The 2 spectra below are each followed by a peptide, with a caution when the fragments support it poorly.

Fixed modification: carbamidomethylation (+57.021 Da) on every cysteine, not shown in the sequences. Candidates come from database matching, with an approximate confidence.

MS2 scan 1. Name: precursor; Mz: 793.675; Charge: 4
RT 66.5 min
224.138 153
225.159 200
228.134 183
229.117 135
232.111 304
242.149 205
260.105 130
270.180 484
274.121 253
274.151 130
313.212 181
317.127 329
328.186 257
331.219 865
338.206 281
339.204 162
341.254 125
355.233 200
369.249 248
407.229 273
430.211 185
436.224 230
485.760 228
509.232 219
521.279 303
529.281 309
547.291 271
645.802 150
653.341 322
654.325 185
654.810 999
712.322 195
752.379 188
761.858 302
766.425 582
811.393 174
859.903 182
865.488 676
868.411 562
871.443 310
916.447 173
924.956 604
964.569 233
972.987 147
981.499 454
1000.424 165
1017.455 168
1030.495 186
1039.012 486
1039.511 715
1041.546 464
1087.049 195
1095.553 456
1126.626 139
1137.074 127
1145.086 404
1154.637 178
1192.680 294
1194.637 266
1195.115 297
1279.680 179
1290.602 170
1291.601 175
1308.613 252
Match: QILCVGLVVLDIINVVDKYPEEDTDRR
Certainty: near certain, 99%
Mods: only the fixed ones
Formula: C139H231N37O45S
Calculated monoisotopic mass: 3170.6645 Da
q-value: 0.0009
Residues whose order the peaks leave open: Q1-I2, C4-V5, G6-V8, K18-Y19, E21-D23, T24-D25
Fragment assignments: 654.81 y10++ | 331.22 y2 | 1039.51 y17++ isotope | 865.49 b8-H2O | 924.96 y15++ | 766.43 b7-H2O | 868.41 y14++ | 1039.01 y17++ | 270.18 internal-VGL | 1095.55 y18++ | 981.50 y16++ | 1145.09 y19++ | 317.13 internal-CVG | 653.34 b6-H2O | 529.28 y4-H2O | 232.11 internal-CV-CO | 761.86 y12++ | 1192.68 b11-H2O | 338.21 b3-NH3 | 547.29 y4 | 328.19 internal-VLD | 274.12 internal-LC | 1308.61 y10 | 369.25 internal-VGLV | 964.57 b9-H2O | 509.23 y8++ | 242.15 b2 | 355.23 b3 | 1087.05 y18-NH3++ | 712.32 y11++ | 1030.50 y17-NH3++ | 430.21 internal-LCVG | 654.33 b6-NH3 | 228.13 internal-IN | 859.90 y14-NH3++ | 1279.68 y22++ | 1291.60 y10-H2O isotope | 811.39 y13++ | 916.45 y15-NH3++ | 1290.60 y10-H2O | 1017.46 y8 | 1000.42 y8-NH3 | 224.14 b2-H2O | 645.80 y10-H2O++ | 972.99 y16-NH3++ | 1126.63 b20++ | 229.12 internal-LD | 274.15 y4++ | 260.11 internal-CV

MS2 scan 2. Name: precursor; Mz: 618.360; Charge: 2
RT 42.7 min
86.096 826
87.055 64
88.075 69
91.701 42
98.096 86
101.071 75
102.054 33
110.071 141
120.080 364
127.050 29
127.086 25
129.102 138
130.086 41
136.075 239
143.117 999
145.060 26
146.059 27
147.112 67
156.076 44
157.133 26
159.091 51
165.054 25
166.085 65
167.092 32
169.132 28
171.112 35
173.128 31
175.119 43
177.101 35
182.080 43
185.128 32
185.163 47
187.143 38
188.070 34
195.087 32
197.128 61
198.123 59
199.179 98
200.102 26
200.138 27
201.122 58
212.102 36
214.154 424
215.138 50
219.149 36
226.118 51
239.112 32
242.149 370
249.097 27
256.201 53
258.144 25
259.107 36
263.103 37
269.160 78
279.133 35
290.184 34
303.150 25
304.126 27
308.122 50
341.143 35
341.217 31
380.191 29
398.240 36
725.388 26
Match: no confident match

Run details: Peptides were generated by digestion with trypsin. The spectra were recorded with HCD fragmentation.